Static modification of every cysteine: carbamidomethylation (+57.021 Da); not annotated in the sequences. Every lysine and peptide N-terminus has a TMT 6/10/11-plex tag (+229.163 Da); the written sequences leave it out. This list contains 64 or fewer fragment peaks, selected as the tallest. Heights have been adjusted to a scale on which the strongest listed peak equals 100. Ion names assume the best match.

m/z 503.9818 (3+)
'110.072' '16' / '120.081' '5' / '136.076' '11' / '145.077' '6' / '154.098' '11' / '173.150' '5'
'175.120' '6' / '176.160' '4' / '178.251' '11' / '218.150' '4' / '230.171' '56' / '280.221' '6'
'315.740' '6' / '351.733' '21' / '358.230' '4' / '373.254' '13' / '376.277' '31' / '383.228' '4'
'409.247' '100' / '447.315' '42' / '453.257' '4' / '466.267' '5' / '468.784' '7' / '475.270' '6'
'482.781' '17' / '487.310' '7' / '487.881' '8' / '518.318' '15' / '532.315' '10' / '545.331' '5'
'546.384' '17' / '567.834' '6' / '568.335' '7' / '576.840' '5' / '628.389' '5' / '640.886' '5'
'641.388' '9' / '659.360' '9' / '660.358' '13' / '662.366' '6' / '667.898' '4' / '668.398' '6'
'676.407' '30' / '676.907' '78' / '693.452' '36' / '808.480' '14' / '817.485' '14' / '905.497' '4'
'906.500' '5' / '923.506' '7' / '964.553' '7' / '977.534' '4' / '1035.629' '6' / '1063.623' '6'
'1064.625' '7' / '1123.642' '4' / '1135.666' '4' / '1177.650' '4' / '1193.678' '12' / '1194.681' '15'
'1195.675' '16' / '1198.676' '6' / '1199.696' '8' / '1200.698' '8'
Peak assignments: 376.28: y1, 447.32: y2, 546.38: y3, 693.45: y4, 808.48: y5, 923.51: y6, 351.73: b2(2+), 817.49: b3, 409.25: b3(2+), 964.55: b4, 482.78: b4(2+), 1063.62: b5, 532.32: b5(2+), 567.83: b6(2+), 905.50: y6-H2O, 453.26: y6-H2O(2+), 1035.63: a5, 120.08: F immonium, 230.17: whole tag, 568.34: b6(2+) iso1, 1064.63: b5 iso1
Candidate peptides: {"KDDFVAK": "confident, 99%"}
Matched intensity: 50% | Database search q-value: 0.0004 | From protein: Metal-binding protein (Dhaf_4575, B8FWS8) | Location: 48-54 | Species: Desulfitobacterium hafniense | Neutral mass: 1508.924 Da | Order not fixed by the main ion series: none

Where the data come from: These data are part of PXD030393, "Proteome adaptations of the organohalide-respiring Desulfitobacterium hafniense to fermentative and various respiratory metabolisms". Species sampled: Desulfitobacterium hafniense DCB-2. Sample conditions: strain: DCB-2; material: cells; extract: OFF-Gel peptide fraction; fraction: 04. Proteolysis was carried out with trypsin. Data were collected with HCD fragmentation on Orbitrap Fusion Lumos.